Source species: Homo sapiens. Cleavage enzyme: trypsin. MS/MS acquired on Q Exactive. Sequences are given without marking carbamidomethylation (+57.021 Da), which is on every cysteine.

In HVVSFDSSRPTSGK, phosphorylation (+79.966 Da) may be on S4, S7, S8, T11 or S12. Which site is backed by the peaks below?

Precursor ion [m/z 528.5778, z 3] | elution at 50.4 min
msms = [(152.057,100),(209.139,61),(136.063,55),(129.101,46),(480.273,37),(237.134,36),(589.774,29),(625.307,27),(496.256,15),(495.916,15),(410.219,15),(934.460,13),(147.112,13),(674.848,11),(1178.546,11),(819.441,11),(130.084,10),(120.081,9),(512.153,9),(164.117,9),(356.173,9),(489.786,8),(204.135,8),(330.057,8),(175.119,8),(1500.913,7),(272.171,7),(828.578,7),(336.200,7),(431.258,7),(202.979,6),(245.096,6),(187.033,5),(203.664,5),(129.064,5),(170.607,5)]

The location is S4: HVVS[Phospho]FDSSRPTSGK. Placement on S4 fits y8 2+ at 410.219, y8 at 819.441 and y9 at 934.460; placement on S7 does not. Evidence: y8 2+ at 410.219, y8 at 819.441 and y9 at 934.460. Fits S4. Does not fit S8. On the basis of y8 2+ at 410.219, y8 at 819.441 and y9 at 934.460, the site that fits is S4, not T11.

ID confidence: 99%
Assigned peaks: immonium F 120.08, y1-H2O 129.10, y1-NH3 130.08, y1 147.11, y2 204.14, a2 209.14, b2 237.13, b3 336.20, y8 2+ 410.22, precursor-H3PO4 3+ 495.92, y12-H3PO4 2+ 625.31, y13-H3PO4 2+ 674.85, y8 819.44, y9 934.46